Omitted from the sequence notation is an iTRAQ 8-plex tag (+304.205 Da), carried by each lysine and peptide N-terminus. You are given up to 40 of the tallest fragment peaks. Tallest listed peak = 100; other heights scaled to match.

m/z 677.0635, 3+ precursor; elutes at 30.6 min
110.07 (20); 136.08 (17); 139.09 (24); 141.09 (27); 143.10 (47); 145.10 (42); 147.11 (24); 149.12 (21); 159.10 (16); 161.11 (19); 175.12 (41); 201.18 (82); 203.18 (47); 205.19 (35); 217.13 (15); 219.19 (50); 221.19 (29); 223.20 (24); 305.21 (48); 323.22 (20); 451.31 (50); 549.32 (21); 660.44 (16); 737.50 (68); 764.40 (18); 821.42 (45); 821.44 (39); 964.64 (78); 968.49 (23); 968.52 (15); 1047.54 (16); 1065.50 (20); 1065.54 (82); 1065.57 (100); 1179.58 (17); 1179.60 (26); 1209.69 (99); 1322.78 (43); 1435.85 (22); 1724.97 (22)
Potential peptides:
#1 KLNPFGNTFLNR - firm, 99%
Calculated monoisotopic mass: 2028.1730 Da
Explained intensity: 29%
Cleavages seen: 7 of 11
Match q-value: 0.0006
Protein match: EH domain containing 2 (EHD2, A0ABI8ACV1)
Protein positions: 124-135
Species: Felis catus
Neutral mass: 2028.169 Da
Order not shown by the fragments: N7-N11
Fragment matches:
| m/z | ion |
|---|---|
| 175.12 | y1 |
| 305.21 | tag ion |
| 737.50 | b1 |
| 764.40 | y6 |
| 821.42 | y7 |
| 964.64 | b3 |
| 968.49 | y8 |
| 1065.54 | y9 |
| 1179.58 | y10 |

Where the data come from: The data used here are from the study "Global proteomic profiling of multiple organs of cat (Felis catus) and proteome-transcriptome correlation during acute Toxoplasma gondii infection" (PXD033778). organism=Felis catus. The enzyme used for digestion was trypsin. The experiment used TripleTOF 5600 as its mass spectrometer.